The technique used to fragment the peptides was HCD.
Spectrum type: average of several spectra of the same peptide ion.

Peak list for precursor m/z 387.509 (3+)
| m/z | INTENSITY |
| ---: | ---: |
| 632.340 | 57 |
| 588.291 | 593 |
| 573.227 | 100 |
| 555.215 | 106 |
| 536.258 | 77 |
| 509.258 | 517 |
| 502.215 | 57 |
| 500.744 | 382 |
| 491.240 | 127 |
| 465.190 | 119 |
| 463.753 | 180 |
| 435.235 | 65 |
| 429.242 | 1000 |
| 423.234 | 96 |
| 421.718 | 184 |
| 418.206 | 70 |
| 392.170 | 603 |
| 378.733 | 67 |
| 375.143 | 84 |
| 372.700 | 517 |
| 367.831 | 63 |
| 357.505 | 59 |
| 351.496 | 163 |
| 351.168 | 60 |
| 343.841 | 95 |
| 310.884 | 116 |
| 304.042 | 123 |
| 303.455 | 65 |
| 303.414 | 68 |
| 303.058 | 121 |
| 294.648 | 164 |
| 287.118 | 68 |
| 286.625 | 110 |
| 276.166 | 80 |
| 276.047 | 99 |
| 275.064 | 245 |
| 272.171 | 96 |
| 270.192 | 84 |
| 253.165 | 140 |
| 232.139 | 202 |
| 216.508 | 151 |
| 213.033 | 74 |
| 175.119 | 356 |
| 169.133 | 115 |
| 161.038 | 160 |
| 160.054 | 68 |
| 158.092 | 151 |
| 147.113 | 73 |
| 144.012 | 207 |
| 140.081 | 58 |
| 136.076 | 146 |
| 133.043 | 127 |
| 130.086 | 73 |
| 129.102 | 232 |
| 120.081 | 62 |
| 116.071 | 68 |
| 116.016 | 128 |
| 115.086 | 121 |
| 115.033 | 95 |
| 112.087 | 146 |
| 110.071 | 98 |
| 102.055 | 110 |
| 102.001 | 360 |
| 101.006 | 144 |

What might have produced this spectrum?
C[Pyro-carbamidomethyl]C[Carbamidomethyl]LRPVC[Carbamidomethyl]GR
P(correct): 99%

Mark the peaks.
- imm(R-NH3), 112.087
- a1, 116.016
- imm(C(cam)), 133.043
- y1-NH3, 158.092
- y1, 175.119
- y2, 232.139
- int(LR), 270.192
- a2, 276.047
- b4++, 287.118
- y5++, 294.648
- b2, 304.042
- y6++, 372.700
- y3-NH3, 375.143
- y3, 392.170
- y7++, 429.242
- b7++, 465.190
- y4, 491.240
- y8-NH3++, 500.744
- y8++, 509.258
- b4-H2O, 555.215
- b4, 573.227
- y5, 588.291

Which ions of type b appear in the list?
b2, b4 and b7.

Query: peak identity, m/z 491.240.
The peak at m/z 491.240 is the ion y4, which here means the last 4 residues (VCGR), charge 1+.